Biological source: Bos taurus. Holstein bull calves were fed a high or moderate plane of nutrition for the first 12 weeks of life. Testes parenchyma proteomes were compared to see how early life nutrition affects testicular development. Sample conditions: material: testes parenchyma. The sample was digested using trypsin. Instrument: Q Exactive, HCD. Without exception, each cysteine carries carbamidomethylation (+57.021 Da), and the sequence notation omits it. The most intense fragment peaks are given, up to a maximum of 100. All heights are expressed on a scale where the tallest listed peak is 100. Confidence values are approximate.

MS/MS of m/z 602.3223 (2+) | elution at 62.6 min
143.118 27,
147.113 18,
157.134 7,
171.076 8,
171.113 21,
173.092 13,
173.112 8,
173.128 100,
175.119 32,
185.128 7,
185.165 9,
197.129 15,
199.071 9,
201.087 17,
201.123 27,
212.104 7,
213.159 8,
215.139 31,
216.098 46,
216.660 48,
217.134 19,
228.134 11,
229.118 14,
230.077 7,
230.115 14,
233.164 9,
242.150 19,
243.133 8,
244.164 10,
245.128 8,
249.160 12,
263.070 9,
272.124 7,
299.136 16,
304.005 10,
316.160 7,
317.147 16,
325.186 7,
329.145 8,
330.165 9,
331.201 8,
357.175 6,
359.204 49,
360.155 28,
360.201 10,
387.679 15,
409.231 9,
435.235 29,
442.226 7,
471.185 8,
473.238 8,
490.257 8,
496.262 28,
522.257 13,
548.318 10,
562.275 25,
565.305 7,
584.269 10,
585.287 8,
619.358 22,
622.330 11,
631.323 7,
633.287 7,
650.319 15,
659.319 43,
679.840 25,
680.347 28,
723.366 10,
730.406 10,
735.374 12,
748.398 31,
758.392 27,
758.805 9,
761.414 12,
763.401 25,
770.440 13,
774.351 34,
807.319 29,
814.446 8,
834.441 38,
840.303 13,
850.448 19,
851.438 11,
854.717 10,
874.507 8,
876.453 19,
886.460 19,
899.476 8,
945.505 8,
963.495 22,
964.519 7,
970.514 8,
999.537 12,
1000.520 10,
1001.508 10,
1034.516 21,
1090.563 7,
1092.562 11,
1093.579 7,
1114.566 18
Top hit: LDVQEAIPYR
Reliability: 0.90
Lower-ranked matches: none in contention
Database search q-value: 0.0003
From protein: NEDD4 binding protein 2 (N4BP2, E1BIJ5)
Protein positions: 1057-1066
Precursor neutral mass: 1202.630 Da
Labelled peaks:
175.119,y1+
435.235,y3+
548.318,y4+
619.358,y5+
748.398,y6+
876.453,y7+
229.118,b2+
585.287,b5+
201.123,a2+
Probable second peptide in the scan: TNTQPFDLQVYHPSR, charge 3, m/z 601.63; its peaks: b2+ 216.098, b3+ 317.147, y3+ 359.204, y4+ 496.262, y6+ 758.392, y8+ 999.537, y9+ 1114.566